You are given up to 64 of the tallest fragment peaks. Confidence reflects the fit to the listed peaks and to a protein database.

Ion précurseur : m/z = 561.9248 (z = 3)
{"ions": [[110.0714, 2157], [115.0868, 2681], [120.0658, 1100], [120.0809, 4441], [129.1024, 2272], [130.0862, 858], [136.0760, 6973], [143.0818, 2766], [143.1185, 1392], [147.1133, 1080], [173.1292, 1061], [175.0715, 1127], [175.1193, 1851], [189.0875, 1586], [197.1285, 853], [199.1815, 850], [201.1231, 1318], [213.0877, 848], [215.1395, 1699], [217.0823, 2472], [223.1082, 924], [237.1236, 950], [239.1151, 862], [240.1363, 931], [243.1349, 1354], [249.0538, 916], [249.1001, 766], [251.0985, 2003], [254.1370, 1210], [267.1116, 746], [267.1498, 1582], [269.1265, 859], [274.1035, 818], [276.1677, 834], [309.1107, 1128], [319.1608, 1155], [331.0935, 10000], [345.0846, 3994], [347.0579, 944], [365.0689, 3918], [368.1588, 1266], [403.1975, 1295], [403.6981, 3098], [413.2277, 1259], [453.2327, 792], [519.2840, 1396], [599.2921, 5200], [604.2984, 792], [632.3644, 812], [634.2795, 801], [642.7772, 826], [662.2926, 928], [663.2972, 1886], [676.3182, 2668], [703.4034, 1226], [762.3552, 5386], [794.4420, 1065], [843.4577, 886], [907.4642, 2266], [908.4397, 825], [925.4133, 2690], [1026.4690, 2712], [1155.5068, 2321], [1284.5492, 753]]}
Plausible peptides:
1) AAGSLEETYYGEHTR 0.99
Modifications: none
Chemical formula: C72H106N20O27
Monoisotopic mass: 1682.7536 Da
Error: -0.6 ppm
Bond coverage: 10 of 14
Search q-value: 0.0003
From protein: LD10016p (Dmel\CG2004, Q9W3C3)
Residues the ladder does not order: G3-L5, G11-E12
Interpreted peaks: {"110.0714": "imm. H", "115.0868": "a2", "136.0760": "imm. Y", "143.0818": "b2", "175.1193": "y1", "269.1265": "b4-H2O", "276.1677": "y2", "368.1588": "int EHT", "413.2277": "y3", "599.2921": "y5", "642.7772": "y10^2", "762.3552": "y6", "925.4133": "y7", "1026.4690": "y8", "1155.5068": "y9", "1284.5492": "y10"}

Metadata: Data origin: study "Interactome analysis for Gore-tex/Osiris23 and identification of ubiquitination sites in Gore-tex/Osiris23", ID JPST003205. The sample material stems from Drosophila melanogaster. The proteins had been digested by trypsin.